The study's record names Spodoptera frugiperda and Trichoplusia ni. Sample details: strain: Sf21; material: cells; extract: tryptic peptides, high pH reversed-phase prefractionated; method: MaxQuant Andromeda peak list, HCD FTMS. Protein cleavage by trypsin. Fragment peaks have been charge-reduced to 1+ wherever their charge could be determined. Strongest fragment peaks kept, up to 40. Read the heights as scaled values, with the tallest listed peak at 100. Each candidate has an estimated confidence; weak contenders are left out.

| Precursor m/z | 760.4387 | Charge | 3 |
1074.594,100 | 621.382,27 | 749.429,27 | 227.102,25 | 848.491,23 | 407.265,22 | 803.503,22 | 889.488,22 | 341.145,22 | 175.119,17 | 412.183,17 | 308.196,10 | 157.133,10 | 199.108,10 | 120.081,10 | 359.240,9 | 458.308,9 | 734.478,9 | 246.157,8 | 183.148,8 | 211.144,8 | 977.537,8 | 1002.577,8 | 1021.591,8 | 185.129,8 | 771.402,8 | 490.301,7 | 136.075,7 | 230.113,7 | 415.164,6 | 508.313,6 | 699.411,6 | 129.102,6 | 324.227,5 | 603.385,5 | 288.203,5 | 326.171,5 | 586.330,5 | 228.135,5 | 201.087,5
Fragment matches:
175.119  y1 +R
288.203  y2 +L
359.240  y3 +A
458.308  y4 +V
749.429  y6 +QY
848.491  y7 +V
977.537  y8 +E
1074.594  y9 +P
185.129  b2 +LA
157.133  a2
183.148  internal PL-CO
199.108  internal EP-CO
201.087  internal AE
211.144  internal PL
227.102  internal EP
228.135  internal VQ
308.196  internal PPL
326.171  internal PEV
407.265  internal PPLV
508.313  internal PPLVT
136.075  imm. Y
Proposed peptides: {"LAPPLVTLLSAEPEVQYVALR": "99%"}
Modifications: none
Elemental formula: C106H175N25O30
Calculated mass: 2278.2937 Da
Cleavages seen: 9 of 20
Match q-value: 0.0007
Neutral mass: 2278.294 Da